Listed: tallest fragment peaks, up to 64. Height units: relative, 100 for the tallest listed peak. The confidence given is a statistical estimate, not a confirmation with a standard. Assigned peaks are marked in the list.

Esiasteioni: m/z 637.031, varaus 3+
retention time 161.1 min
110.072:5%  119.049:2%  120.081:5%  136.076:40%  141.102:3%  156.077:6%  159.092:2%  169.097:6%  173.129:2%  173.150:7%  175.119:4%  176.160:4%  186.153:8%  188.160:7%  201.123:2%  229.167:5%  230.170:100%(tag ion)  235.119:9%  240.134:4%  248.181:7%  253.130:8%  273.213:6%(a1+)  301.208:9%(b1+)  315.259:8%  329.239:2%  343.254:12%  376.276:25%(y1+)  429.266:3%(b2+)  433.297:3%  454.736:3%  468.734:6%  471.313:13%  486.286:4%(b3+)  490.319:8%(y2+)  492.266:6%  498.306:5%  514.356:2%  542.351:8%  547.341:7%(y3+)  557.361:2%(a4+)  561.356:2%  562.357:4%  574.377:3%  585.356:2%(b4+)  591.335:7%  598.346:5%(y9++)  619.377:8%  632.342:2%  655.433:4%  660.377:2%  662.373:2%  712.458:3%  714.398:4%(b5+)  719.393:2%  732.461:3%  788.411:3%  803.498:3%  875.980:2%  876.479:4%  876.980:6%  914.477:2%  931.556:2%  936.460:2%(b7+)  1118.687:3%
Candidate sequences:
1. (tmt)-AQGVEAELITVGNK(tmt) with a sodium ion in place of a proton (+21.982 Da); the site is not settled | 0.90
Protein match: F-ATPase gamma subunit (ATPase, R1DKU4)
Location: 147-160
Species: Emiliania huxleyi

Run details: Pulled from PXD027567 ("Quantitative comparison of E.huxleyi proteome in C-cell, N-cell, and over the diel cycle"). Source species: Emiliania huxleyi. Digested with trypsin. Peptides were fragmented with HCD and the spectra were recorded on Q Exactive HF.